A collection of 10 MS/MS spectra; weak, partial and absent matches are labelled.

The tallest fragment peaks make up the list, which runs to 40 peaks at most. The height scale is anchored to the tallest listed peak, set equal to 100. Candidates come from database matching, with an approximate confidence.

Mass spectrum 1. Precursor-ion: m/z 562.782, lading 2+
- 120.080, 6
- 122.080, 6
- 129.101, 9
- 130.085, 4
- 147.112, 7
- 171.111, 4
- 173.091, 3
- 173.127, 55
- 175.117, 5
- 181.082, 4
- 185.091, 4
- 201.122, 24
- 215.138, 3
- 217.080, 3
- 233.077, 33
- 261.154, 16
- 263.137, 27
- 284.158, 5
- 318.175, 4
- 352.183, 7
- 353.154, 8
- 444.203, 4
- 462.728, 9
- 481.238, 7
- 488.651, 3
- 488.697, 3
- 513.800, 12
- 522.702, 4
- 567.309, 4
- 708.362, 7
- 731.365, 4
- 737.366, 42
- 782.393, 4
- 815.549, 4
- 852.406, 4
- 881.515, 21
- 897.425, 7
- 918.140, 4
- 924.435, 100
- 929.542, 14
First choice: TVSENLYGNK
Confidence: 99%
Peak labels: 129.101: y1-H2O, 130.085: y1-NH3, 147.112: y1, 173.127: a2, 201.122: b2, 217.080: int. SE, 261.154: y2, 318.175: y3, 444.203: int. SENL, 481.238: y4, 708.362: y6, 924.435: y8

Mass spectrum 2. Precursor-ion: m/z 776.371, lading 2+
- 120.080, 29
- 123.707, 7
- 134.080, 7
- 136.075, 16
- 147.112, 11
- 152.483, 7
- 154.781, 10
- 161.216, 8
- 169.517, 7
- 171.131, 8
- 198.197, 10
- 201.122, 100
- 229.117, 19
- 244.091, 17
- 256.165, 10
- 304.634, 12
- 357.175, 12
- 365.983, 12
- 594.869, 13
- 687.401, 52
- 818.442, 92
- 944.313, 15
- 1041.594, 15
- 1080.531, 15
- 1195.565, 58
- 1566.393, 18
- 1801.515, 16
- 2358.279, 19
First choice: DLQDDFMGGAEIIK
Confidence: 90%
Peak labels: 120.080: Imm-F, 147.112: y1, 201.122: a2, 229.117: b2, 244.091: int. QD, 357.175: b3, 687.401: y7, 818.442: y8, 1080.531: y10, 1195.565: y11

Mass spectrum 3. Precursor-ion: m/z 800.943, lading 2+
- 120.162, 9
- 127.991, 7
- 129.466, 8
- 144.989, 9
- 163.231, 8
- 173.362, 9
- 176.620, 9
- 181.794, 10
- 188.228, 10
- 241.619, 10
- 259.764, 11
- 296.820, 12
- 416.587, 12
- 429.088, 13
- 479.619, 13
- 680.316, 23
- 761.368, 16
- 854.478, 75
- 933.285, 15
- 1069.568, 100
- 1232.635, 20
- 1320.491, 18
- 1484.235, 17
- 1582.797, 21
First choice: VVVAYGGTPVNQQIR
Confidence: 60%
Peak labels: 854.478: y7, 1069.568: y10, 1232.635: y11

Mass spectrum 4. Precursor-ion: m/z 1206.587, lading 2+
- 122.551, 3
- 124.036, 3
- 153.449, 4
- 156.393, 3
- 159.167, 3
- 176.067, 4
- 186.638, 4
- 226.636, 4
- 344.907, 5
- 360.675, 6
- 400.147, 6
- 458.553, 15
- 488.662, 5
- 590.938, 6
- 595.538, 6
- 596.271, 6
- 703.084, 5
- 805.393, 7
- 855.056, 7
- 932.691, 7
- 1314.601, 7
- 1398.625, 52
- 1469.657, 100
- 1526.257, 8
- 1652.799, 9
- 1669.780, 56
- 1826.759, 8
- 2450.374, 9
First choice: LVDSNTITVAFDETTTLDDVDK
Confidence: 60%
Peak labels: 805.393: y7, 1398.625: y12, 1469.657: y13, 1669.780: y15

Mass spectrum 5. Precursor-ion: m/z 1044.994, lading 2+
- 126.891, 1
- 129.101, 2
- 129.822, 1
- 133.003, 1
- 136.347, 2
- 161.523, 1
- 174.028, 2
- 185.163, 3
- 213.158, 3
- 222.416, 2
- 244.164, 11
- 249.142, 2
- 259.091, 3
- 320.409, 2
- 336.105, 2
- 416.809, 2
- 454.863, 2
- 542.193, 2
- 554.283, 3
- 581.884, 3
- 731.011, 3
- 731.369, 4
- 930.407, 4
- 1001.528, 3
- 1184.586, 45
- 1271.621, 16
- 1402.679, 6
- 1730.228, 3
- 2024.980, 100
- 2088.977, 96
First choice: LVEETDMSPADVAENLMPK
Confidence: 90%
Peak labels: 129.101: y1-H2O, 185.163: a2, 213.158: b2, 244.164: y2, 554.283: b5-H2O, 731.369: y6, 930.407: y17-NH3^2+, 1184.586: y11, 1271.621: y12, 2088.977: prec

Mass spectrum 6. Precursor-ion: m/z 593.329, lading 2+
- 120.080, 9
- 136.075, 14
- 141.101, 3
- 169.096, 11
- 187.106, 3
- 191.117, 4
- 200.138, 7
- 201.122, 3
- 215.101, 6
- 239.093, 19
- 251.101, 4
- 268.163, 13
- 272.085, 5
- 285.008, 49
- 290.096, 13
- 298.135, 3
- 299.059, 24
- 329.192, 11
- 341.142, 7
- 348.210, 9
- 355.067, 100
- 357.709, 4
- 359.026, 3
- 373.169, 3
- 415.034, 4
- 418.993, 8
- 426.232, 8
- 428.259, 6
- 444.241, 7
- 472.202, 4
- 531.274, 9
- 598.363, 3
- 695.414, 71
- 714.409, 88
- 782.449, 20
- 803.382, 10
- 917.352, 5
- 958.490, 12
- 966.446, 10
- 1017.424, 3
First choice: VDSGIPLQSAAK
Confidence: 60%
Peak labels: 187.106: a2, 200.138: y2-H2O, 201.122: y2-NH3, 215.101: b2, 341.142: b4-H2O, 357.709: y7^2+, 714.409: y7

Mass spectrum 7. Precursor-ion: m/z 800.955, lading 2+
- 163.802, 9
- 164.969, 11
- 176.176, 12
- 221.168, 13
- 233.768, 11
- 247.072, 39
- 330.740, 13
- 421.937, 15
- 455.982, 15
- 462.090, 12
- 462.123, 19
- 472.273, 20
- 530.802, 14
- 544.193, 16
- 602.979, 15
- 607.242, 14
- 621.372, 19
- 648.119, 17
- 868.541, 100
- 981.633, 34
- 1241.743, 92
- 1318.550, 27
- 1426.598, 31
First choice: DMIPYIGLLLPEVK
Confidence: 90%
Peak labels: 247.072: b2, 472.273: y4, 621.372: y11^2+, 868.541: y8, 981.633: y9, 1241.743: y11

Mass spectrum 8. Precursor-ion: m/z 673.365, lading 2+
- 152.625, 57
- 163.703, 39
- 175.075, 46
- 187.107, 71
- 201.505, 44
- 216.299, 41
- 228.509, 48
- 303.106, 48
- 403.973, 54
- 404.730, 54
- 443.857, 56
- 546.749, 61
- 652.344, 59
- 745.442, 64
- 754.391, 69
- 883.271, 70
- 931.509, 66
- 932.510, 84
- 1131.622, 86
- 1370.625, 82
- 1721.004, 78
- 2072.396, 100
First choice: DVSLDAGVLSELK
Confidence: 90%
Peak labels: 187.107: a2, 745.442: y7, 931.509: y9, 1131.622: y11

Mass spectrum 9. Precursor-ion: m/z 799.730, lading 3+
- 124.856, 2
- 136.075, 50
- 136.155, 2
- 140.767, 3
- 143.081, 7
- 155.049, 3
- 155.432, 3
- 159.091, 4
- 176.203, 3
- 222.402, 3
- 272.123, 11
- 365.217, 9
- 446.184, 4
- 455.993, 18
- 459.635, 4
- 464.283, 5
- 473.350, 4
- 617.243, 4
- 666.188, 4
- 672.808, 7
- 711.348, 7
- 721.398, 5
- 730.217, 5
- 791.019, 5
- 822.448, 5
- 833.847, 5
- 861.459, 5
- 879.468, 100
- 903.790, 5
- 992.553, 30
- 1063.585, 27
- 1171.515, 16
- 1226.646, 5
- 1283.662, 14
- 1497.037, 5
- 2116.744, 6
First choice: AAEATNEGLDAAGYALGTAWVAFK
Confidence: 90%
Peak labels: 136.075: Imm-Y, 143.081: b2, 159.091: Imm-W, 272.123: b3, 365.217: y3, 464.283: y4, 721.398: y6, 822.448: y7, 861.459: y8-H2O, 879.468: y8, 992.553: y9, 1063.585: y10, 1171.515: b13, 1226.646: y11, 1283.662: y12

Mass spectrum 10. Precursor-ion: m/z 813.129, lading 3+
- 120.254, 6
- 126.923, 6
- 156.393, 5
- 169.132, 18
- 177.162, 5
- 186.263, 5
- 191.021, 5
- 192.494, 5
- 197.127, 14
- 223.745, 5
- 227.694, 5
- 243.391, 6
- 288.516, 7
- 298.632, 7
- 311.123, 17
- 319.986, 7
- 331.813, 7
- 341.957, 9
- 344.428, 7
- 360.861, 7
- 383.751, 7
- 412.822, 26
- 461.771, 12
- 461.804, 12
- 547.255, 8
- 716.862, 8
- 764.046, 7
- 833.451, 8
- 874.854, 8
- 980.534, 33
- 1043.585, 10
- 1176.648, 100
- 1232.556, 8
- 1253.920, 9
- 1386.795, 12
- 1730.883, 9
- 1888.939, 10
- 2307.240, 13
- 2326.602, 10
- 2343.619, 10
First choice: SLPVLSAPAGASPLPVSSFASAALVK
Confidence: 60%
Peak labels: 980.534: y10, 1176.648: y12, 1386.795: y14

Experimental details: Sample: Arabidopsis thaliana. The proteins were cleaved with trypsin. Source instrument: Q Exactive. Charge deconvolution was applied to those fragments whose charge was readable.